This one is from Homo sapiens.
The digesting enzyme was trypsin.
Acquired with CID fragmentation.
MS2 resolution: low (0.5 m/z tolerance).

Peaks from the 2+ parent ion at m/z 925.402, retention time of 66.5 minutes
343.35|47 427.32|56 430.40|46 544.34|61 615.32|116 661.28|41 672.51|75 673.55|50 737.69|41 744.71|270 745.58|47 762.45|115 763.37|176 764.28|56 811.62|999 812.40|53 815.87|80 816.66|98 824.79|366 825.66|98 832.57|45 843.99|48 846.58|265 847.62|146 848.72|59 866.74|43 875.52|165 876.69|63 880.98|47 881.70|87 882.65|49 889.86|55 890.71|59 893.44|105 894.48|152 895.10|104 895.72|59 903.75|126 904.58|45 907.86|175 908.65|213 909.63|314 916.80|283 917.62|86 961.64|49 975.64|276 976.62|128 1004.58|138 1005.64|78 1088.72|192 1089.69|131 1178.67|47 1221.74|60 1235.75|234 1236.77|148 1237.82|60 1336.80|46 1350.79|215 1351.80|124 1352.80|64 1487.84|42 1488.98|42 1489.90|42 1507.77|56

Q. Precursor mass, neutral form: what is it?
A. 1848.789 Da, from (m/z − 1.00728) × 2.

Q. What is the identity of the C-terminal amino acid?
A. Arginine, i.e. R.

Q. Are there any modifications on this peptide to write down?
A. Yes, as follows: carbamidomethylation on C3 and propionamide on C9.

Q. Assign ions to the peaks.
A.
mz,ion
343.35,y3
430.40,y4
544.34,y5
615.32,b5
672.51,y6
744.71,y12++
762.45,b6
824.79,y13++
846.58,y7
847.62,y7 13C
875.52,b7
876.69,b7 13C
916.80,p-H2O++
975.64,y8
976.62,y8 13C
1004.58,b8
1005.64,b8 13C
1088.72,y9
1089.69,y9 13C
1178.67,b9
1235.75,y10
1236.77,y10 13C
1350.79,y11
1351.80,y11 13C
1487.84,y12
1488.98,y12 13C
1507.77,b12

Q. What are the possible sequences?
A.
1) TTC[Carbamidomethyl]HDFLEC[Propionamide]QNSPAR (90%)

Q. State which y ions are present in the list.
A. y3, y4, y5, y6, y7, y8, y9, y10, y11, y12 and y13.

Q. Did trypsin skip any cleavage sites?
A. No site was missed.

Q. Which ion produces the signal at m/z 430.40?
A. That peak, m/z 430.40, is y4: the last 4 residues (SPAR), charge 1+.